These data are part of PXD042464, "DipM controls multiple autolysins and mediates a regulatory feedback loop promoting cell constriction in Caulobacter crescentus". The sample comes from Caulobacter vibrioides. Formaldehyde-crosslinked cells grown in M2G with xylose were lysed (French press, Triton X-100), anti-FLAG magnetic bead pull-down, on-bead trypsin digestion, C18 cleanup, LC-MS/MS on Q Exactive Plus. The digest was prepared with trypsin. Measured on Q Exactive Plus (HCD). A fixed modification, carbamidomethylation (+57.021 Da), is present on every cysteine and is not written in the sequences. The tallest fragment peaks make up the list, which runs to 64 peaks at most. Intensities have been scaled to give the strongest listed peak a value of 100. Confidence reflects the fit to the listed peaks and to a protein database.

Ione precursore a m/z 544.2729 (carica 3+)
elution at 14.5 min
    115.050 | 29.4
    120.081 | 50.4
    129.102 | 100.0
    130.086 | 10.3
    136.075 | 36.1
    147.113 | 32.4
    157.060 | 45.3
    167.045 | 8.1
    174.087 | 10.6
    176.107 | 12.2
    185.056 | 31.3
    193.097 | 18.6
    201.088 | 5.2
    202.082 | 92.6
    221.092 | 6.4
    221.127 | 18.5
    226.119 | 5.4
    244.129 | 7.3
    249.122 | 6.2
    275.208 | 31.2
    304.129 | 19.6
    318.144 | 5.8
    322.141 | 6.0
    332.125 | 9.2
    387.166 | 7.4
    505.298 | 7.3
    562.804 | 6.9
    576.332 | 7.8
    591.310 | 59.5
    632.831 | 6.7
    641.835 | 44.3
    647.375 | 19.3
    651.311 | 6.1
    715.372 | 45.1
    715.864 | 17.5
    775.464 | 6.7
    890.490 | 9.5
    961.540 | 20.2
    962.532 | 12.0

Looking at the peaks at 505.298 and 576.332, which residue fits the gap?
It works out to 71.034, which fits alanine (A) (residue mass 71.037).

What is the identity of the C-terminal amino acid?
Lysine (K).

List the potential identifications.
SNFTGYADKAATEKK, almost certain, 99%

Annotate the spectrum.
120.081 is immonium F, 129.102 is y1-H2O, 130.086 is y1-NH3, 136.075 is immonium Y, 147.113 is y1, 174.087 is a2, 185.056 is b2-NH3, 193.097 is internal GY-CO, 202.082 is b2, 221.092 is internal GY, 221.127 is internal FT-CO, 244.129 is internal DK, 249.122 is internal FT, 275.208 is y2, 304.129 is internal TGY-H2O, 322.141 is internal TGY, 332.125 is b3-NH3, 505.298 is y4, 562.804 is y10++, 576.332 is y5, 591.310 is y11++, 632.831 is y12-H2O++, 641.835 is y12++, 647.375 is y6, 715.372 is y13++, 775.464 is y7, 890.490 is y8, 961.540 is y9

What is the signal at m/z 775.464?
You are looking at y7 at m/z 775.464, which corresponds to the last 7 residues (KAATEKK), charge 1+.

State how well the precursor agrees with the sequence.
The expected m/z is 544.2739, making the error -1.8 ppm.

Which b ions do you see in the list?
b2.